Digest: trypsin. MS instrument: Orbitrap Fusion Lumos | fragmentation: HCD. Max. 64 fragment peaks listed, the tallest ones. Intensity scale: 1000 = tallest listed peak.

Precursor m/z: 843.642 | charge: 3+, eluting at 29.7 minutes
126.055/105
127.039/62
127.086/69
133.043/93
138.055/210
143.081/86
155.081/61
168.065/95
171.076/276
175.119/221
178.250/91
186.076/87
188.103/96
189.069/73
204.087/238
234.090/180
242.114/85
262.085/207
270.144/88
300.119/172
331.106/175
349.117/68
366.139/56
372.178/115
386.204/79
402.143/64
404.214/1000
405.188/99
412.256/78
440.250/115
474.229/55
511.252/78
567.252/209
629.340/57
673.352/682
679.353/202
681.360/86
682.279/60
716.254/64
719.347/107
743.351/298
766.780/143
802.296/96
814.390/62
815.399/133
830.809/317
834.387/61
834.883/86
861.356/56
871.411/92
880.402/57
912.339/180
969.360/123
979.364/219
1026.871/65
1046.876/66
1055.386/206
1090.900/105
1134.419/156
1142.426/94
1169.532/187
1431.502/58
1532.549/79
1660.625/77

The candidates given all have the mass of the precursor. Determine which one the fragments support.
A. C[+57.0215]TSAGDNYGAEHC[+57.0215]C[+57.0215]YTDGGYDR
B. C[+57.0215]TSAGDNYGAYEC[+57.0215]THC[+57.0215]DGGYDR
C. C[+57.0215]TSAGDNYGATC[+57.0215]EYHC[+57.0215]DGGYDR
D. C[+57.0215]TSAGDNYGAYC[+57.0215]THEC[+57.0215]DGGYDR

The peptide is C[+57.0215]TSAGDNYGATC[+57.0215]EYHC[+57.0215]DGGYDR (C).

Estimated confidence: high
Fragment assignments: a(1) at 133.043, y(1) at 175.119, a(2) at 234.090, b(2) at 262.085, b(3)-H2O at 331.106, b(3) at 349.117, b(4)-H2O at 402.143, y(5) at 567.252, y(6) at 682.279, y(11)++ at 716.254, y(12)++ at 766.780, y(13)++ at 802.296, y(14)++ at 830.809, y(15)++ at 912.339, y(16)++ at 969.360, y(8) at 979.364, y(17)++ at 1026.871, y(18)-NH3++ at 1046.876, y(18)++ at 1055.386, y(19)++ at 1090.900, y(20)++ at 1134.419, y(9) at 1142.426, y(11) at 1431.502, y(12) at 1532.549